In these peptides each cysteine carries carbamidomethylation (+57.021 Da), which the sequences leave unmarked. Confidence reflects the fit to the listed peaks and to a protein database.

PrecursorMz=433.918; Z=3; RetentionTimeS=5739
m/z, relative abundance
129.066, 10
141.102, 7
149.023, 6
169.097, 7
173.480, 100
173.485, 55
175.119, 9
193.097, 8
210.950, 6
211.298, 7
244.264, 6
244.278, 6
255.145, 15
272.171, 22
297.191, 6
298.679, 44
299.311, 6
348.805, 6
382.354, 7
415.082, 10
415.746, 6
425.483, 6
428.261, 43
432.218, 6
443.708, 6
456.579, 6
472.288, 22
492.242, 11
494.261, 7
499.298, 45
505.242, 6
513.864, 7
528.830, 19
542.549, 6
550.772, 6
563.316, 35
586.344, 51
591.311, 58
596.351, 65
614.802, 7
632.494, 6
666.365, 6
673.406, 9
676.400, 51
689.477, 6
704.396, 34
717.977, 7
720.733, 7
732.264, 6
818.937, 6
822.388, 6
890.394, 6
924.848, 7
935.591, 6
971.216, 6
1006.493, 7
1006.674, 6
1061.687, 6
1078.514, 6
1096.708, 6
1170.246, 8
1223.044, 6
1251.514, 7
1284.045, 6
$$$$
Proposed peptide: no reliable match
Measured neutral mass: 1298.732 Da

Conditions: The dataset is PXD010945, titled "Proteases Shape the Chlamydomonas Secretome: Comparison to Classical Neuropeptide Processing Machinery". Origin (species): Chlamydomonas reinhardtii. Recorded for this sample: material: soluble secretome of mating gametes; extract: SDS-PAGE gel slice, tryptic digest. Protease for the digest: trypsin. MS2 spectra: HCD, acquired on Orbitrap Fusion.